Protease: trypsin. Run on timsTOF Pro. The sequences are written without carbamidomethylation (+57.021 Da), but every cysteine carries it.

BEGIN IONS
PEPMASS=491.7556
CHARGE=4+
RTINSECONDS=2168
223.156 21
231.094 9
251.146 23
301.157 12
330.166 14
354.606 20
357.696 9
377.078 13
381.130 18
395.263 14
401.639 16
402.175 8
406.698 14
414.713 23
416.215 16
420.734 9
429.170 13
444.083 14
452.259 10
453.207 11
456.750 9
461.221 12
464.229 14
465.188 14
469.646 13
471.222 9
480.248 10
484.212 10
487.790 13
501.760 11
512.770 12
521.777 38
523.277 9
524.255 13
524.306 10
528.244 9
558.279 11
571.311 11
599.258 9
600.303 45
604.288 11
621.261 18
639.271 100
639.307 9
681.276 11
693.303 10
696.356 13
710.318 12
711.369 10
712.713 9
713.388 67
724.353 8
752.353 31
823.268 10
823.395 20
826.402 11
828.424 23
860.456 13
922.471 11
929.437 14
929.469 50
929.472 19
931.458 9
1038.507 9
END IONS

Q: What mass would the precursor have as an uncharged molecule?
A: The m/z less the proton mass (1.00728), all multiplied by 4, is 1962.993 Da.

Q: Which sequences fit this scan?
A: HISDADIAVLTDLCHKR
How sure: secure

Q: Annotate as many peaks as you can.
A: y4 at 600.303, y5 at 713.388, y6 at 828.424, y6++ at 414.713, y7 at 929.469, y8++ at 521.777, y9++ at 571.311, b2 at 251.146, b4 at 453.207, b5 at 524.255, b6 at 639.271, b7 at 752.353, b8 at 823.395, b9 at 922.471, y5-NH3 at 696.356, y8-H2O++ at 512.770, b6-H2O at 621.261, a2 at 223.156, internal-LTD at 330.166

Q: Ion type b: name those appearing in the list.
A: b2, b4, b5, b6, b7, b8 and b9.

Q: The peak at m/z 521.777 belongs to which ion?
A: m/z 521.777 is labelled y8++, which refers to the last 8 residues (LTDLCHKR), charge 2+.